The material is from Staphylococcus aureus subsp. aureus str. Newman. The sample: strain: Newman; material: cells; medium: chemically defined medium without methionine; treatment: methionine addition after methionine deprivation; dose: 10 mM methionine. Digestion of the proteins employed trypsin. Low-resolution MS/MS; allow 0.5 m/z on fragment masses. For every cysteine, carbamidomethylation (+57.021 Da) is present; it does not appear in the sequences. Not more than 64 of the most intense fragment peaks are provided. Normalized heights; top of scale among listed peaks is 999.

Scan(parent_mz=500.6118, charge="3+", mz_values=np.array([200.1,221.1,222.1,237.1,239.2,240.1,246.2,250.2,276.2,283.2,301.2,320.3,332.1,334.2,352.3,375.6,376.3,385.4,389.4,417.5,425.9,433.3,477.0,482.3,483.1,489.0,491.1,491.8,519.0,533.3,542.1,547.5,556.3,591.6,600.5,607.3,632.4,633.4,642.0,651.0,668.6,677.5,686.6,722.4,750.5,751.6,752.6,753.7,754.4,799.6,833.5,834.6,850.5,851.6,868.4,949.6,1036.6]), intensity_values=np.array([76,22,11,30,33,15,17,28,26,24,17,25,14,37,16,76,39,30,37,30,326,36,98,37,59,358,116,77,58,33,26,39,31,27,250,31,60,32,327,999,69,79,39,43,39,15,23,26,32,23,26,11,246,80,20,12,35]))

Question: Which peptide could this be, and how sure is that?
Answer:
1. AKTYSVPNHIIEK, probability 0.99

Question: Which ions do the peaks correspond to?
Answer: 651.0 is y11^2+ | 642.0 is y11-18^2+ | 425.9 is y7^2+ | 600.5 is y10^2+ | 850.5 is y7 | 491.1 is b9-18^2+ | 477.0 is y12^3+ | 851.6 is y7 isotope | 677.5 is b12^2+ | 200.1 is b2 | 632.4 is b6-18 | 519.0 is y9^2+ | 389.4 is y3 | 1036.6 is y9 | 533.3 is b5-18 | 283.2 is b3-18 | 949.6 is y8

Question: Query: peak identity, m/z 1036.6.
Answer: Identity of m/z 1036.6: y9 - the last 9 residues (SVPNHIIEK), charge 1+.

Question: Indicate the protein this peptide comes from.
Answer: Probable transcriptional regulatory protein NWMN_0638 (NWMN_0638, A6QEX8), residues 54 to 66.

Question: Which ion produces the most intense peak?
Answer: For m/z 651.0, the assignment is y11^2+: the last 11 residues (TYSVPNHIIEK), charge 2+.

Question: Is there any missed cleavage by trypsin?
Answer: 1; cleavage was missed after K2.